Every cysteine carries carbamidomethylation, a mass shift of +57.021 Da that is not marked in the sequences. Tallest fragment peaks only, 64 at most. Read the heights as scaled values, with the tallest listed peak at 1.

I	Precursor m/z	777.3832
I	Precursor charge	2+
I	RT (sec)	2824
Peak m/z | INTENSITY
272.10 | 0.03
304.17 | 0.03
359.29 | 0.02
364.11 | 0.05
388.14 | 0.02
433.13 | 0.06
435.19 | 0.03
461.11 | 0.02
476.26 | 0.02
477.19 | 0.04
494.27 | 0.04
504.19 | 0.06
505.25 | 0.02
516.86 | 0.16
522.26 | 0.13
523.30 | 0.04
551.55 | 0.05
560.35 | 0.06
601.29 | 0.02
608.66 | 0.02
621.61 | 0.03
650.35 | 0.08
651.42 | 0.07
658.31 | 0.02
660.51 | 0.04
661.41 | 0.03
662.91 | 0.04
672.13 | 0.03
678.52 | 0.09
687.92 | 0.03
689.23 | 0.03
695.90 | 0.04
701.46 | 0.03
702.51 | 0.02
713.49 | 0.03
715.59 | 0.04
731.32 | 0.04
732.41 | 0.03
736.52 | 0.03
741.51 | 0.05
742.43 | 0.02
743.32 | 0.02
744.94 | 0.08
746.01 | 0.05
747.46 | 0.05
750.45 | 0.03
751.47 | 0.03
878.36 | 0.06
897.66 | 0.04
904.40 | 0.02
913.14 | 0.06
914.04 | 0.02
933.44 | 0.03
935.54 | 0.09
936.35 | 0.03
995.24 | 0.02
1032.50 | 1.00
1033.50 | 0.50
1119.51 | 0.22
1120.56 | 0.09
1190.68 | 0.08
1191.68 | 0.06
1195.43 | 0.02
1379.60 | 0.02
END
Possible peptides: {"YAEASPGLDQYAIR": "99%"}
Modified residues: none | Molecular formula: C69H104N18O23 | Theoretical neutral mass: 1552.7522 Da | Intensity explained: 63% | Source protein: CCT-theta (TCDM_05987, V5BD32) | Location: 421-434 | Taxon: Trypanosoma cruzi | Order not shown by the fragments: Y1-E3, L8-D9, Q10-Y11, A12-I13
Assignments:
359.29: y3
364.11: b3
435.19: b4
494.27: a5
516.86: y9 2+
522.26: y4 or b5
601.29: b6-H2O
650.35: y5
658.31: b7-H2O
878.36: y7
904.40: b9
935.54: y8
936.35: y8 M+1
1032.50: y9
1033.50: y9 M+1
1119.51: y10
1120.56: y10 M+1
1190.68: y11
1191.68: y11 M+1
1195.43: b11
1379.60: b13

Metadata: The sample analysed here came from Trypanosoma cruzi Dm28c. The sample: strain: Dm28c; genotype: wild type. Protease used: trypsin. Note that the instrument was LTQ Orbitrap XL ETD. The fragment scans are low resolution (about ±0.5 m/z).